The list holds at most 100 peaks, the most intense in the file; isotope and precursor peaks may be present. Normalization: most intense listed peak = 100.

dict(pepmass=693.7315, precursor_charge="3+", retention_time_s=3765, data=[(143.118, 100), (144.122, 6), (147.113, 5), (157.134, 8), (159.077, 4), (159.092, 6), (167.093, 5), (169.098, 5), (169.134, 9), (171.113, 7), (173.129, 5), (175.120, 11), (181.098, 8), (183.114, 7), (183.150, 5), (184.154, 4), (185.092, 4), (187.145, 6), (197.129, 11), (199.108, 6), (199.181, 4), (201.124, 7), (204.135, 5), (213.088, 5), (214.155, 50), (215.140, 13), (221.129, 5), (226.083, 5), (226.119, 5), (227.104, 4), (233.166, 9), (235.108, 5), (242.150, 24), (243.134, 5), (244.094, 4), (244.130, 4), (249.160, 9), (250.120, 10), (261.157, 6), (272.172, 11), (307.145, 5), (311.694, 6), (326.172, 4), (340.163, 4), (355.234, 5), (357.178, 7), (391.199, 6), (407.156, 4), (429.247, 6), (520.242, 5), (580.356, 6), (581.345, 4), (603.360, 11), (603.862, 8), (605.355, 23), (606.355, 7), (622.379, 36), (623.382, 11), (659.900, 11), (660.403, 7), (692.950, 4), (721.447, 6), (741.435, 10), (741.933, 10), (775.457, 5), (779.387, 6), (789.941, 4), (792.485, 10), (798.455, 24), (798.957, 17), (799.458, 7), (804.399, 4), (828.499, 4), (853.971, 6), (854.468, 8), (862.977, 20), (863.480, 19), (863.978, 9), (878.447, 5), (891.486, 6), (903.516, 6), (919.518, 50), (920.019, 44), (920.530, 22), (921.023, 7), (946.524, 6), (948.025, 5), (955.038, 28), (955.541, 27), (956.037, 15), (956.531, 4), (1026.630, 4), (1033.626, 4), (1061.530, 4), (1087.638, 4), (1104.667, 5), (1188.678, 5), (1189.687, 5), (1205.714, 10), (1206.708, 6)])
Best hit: [Carbamidomethyl]-LALENYITALQAVPPRPR
Match probability: 0.85
Modified residues: carbamidomethylation on the N-terminus
Chemical formula: C94H155N27O26
Precursor error: +4.3 ppm
Explained intensity: 76%
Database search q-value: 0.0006
Source protein: Amyloid-beta precursor protein (APP, P05067)
Location: 471-488
Species: Homo sapiens
Observed mass: 2078.173 Da
Residues the ladder does not order: L10-Q11, P14-R16
What each peak is: 175.120 [y1+]; 272.172 [y2+]; 622.379 [y5+]; 311.694 [y5++]; 721.447 [y6+]; 792.485 [y7+]; 1033.626 [y9+]; 1104.667 [y10+]; 1205.714 [y11+]; 603.360 [y11++]; 659.900 [y12++]; 741.435 [y13++]; 798.455 [y14++]; 862.977 [y15++]; 919.518 [y16++]; 955.038 [y17++]; 171.113 [b1+]; 242.150 [b2+]; 355.234 [b3+]; 605.355 [y5-NH3+]; 775.457 [y7-NH3+]; 903.516 [y8-NH3+]; 1087.638 [y10-NH3+]; 1188.678 [y11-NH3+]; 789.941 [y14-NH3++]; 853.971 [y15-H2O++]; 854.468 [y15-NH3++]; 946.524 [y17-NH3++]; 143.118 [a1+]; 214.155 [a2+]; 169.134 [internal-VP-CO]; 187.145 [internal-IT-CO]; 197.129 [internal-VP]; 215.140 [internal-IT]; 226.083 [internal-EN-H2O]; 243.134 [internal-LE]; 244.094 [internal-EN]; 357.178 [internal-LEN]; 391.199 [internal-NYI]; 407.156 [internal-ENY]; 520.242 [internal-LENY]; 144.122 [a1+ iso1]; 603.862 [y11++ iso1]; 606.355 [y5-NH3+ iso1]; 623.382 [y5+ iso1]; 660.403 [y12++ iso1]; 741.933 [y13++ iso1]; 798.957 [y14++ iso1]; 799.458 [y14++ iso2]; 863.480 [y15++ iso1]; 863.978 [y15++ iso2]; 920.019 [y16++ iso1]; 955.541 [y17++ iso1]; 956.037 [y17++ iso2]; 956.531 [y17++ iso3]; 1189.687 [y11-NH3+ iso1]; 1206.708 [y11+ iso1]

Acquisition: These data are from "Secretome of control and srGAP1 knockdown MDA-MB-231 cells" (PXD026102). Source organism: Homo sapiens. Conditioned medium collected after 48 h, concentrated and buffer-exchanged, then TCA/acetone precipitated, reduced, alkylated and trypsin digested, with C18 desalting; nanoLC C18 120-min gradient, Q Exactive HF, data-dependent top-20 HCD. Sample details: strain: MDA-MB-231; material: conditioned medium (secretome); health: breast cancer; time: 48 h conditioning. Proteins were subjected to digestion with trypsin. Instrument | Q Exactive HF.